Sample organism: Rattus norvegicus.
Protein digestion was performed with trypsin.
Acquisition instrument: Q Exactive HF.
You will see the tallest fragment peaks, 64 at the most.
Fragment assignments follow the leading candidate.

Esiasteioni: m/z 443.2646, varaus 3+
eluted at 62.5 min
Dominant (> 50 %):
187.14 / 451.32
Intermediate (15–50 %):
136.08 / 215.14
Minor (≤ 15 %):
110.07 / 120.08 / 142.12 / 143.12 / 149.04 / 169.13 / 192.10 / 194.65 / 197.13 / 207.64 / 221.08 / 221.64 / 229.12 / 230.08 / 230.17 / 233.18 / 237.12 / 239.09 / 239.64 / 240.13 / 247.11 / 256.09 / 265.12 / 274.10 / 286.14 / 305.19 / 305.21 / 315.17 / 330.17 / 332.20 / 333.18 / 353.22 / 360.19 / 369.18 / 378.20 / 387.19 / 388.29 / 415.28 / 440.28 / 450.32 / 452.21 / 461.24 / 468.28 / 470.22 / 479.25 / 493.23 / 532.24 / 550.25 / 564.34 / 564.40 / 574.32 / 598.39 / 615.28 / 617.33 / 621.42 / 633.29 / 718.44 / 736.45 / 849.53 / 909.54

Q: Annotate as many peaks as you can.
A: 451.32 [y1]; 564.40 [y2]; 621.42 [y3]; 736.45 [y4]; 849.53 [y5]; 215.14 [b2]; 378.20 [b3]; 479.25 [b4]; 718.44 [y4-18]; 197.13 [b2-18]; 360.19 [b3-18]; 461.24 [b4-18]; 574.32 [b5-18]; 187.14 [a2]; 229.12 [internal ID]; 237.12 [internal YT-28]; 247.11 [internal YT-18]; 265.12 [internal YT]; 286.14 [internal IDG]; 330.17 [internal TID]; 387.19 [internal TIDG]; 493.23 [internal YTID]; 136.08 [imm Y]; 305.21 [cleaved tag]

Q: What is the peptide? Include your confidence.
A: TIYTIDGLK(tmtpro) (very strong, 99%)

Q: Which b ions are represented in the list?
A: b2, b3 and b4.

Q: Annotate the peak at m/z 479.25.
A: The ion b4 gives the peak at m/z 479.25; it corresponds to the first 4 residues (TIYT), charge 1+.

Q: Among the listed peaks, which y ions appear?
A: y1, y2, y3, y4 and y5.